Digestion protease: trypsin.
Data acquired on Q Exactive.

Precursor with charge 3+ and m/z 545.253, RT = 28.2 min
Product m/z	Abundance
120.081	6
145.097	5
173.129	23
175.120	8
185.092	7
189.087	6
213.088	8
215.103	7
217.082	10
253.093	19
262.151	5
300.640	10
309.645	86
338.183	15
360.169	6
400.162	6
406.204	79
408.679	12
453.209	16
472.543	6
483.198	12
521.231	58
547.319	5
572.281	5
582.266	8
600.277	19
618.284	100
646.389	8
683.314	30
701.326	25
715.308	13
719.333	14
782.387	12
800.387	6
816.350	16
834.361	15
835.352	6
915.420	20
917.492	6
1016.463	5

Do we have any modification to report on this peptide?
No, none.

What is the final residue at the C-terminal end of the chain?
It is arginine (R).

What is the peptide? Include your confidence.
{"TVHDFTVDTPDGSSR": 0.99}

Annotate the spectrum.
y6 618.284
y6 2+ 309.645
y4 406.204
y5 521.231
b6-H2O 683.314
b6 701.326
a2 173.129
b8 915.420
int HD 253.093
b5 600.277
b4 453.209
y8-H2O 816.350
y8 834.361
b3 338.183
y7 719.333
b7-H2O 782.387
y8-H2O 2+ 408.679
b5 2+ 300.640
int DT 217.082
y1 175.120
int PD 213.088
b5-H2O 582.266
int PD-CO 185.092
int VD 215.103
y7 2+ 360.169
int DT-CO 189.087
int HDF 400.162
imm(F) 120.081
b7 800.387
y2 262.151
a5 572.281
b9 1016.463

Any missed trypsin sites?
Missed sites: 0.